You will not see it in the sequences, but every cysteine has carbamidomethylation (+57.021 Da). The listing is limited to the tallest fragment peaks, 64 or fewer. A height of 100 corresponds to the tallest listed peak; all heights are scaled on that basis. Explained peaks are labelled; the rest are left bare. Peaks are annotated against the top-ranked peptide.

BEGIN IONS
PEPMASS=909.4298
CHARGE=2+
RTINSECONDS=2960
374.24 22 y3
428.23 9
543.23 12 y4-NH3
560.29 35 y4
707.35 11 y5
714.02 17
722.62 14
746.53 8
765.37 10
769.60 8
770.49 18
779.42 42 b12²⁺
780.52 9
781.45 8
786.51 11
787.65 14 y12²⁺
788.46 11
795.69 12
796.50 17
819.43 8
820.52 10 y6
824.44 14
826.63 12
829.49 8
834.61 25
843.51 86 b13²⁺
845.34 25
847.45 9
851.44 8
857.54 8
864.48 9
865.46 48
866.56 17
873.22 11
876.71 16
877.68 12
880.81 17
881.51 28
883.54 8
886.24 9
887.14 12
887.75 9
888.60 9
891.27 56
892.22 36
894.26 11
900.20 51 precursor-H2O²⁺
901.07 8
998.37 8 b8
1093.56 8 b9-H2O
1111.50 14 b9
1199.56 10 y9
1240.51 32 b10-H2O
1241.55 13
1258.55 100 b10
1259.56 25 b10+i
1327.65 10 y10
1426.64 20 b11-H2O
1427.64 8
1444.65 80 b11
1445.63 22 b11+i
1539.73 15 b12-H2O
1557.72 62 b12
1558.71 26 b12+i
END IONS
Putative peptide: EDVFQQNHLFWLQN
Confidence: good, 90%
Could also be: -
Elemental formula: C84H116N22O24; Intensity explained: 54%; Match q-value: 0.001; Observed mass: 1816.845 Da; Cleavage: one end was not made by the enzyme; Stretches of unproven order: E1-D2, V3-F4, Q6-H8

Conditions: Experimental condition: run type: standard; material: synthetic tryptic peptide pool. MS2 spectra: CID, acquired on Orbitrap Fusion ETD. Fragment m/z values are accurate only to about 0.5. Material: synthetic peptides.